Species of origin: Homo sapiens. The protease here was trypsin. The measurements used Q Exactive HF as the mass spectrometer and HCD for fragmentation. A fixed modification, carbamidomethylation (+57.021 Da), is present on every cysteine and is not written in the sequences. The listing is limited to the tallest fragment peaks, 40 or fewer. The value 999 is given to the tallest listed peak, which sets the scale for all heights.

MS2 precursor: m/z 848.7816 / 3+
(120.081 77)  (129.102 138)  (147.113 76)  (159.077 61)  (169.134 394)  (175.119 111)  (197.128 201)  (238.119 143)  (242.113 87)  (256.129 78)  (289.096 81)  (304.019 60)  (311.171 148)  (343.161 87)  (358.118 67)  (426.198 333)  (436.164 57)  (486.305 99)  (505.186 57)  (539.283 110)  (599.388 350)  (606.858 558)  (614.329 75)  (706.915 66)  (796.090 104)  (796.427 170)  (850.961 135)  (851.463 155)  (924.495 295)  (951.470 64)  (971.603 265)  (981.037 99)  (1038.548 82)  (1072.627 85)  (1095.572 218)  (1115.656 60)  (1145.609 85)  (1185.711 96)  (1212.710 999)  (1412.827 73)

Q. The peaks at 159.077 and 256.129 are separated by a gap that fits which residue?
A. A residue mass of 97.053, that of proline (P), matches the observed gap of 97.052.

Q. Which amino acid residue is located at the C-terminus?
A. Arginine, symbol R.

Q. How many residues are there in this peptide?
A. 23 residues in total.

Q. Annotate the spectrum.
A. 175.119 = y1+ +R; 599.388 = y5+; 971.603 = y8+ +PFK; 486.305 = y8++; 1115.656 = y10+ +GS; 1212.710 = y11+ +P; 606.858 = y11++; 1412.827 = y13+ +SL; 706.915 = y13++; 850.961 = y15++ +CQ; 924.495 = y16++ +F; 981.037 = y17++ +I; 1038.548 = y18++ +D; 1095.572 = y19++ +N; 796.090 = y21+++ +PV; 159.077 = b2+ +AS; 256.129 = b3+ +P; 238.119 = b3-H2O+; 169.134 = internal PV-CO; 197.128 = internal PV; 242.113 = internal PGS; 289.096 = internal CQ; 311.171 = internal PVN; 343.161 = internal NDI; 426.198 = internal PVND; 436.164 = internal FCQ; 539.283 = internal PVNDI; 614.329 = internal PGSPFK; 120.081 = imm F; 796.427 = y21+++ iso1; 851.463 = y15++ iso1

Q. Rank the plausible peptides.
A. ASPVNDIFCQSLPGSPFKPLTLR
How sure: 0.99